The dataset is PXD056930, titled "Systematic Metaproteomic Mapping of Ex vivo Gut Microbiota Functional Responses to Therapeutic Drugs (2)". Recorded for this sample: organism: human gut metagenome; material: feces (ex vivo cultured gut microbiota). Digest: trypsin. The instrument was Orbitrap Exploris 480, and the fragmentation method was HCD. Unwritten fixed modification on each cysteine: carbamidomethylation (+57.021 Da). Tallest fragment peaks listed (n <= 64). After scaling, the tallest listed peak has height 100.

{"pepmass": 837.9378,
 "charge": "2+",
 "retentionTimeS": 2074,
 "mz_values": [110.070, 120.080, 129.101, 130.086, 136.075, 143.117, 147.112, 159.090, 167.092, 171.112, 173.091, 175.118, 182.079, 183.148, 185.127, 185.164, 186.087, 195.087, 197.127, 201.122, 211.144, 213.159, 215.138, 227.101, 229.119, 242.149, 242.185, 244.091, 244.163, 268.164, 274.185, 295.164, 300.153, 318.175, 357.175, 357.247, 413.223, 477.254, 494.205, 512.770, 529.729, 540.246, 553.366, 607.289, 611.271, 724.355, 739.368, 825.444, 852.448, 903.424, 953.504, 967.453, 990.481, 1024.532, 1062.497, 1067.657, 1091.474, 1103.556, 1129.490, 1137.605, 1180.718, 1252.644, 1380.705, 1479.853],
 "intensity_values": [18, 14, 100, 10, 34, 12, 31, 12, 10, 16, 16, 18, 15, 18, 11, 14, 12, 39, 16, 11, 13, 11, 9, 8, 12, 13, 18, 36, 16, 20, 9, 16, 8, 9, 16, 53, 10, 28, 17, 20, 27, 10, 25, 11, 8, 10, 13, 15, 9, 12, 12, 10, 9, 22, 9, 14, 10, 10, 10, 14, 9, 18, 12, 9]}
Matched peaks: imm. Y = 136.075, b2+ = 173.091, y1+ = 182.079, b3-H2O+ = 268.164, y2+ = 295.164, int ALD = 300.153, int LDQ = 357.175, b8++ = 413.223, b9++ = 477.254, b10++ = 512.770, int PEGQQA = 611.271, b8+ = 825.444, b9+ = 953.504, b10+ = 1024.532, b11+ = 1137.605, b12+ = 1252.644, b13+ = 1380.705
Shortlist:
1) ATLKPEGQQALDQLY	99%
PTMs: none; Precursor mass error: -0.8 ppm; Bonds covered: 8 of 14; Peptide ends: one end was not made by the enzyme; Order not fixed by the main ion series: A1-T2, L3-Q8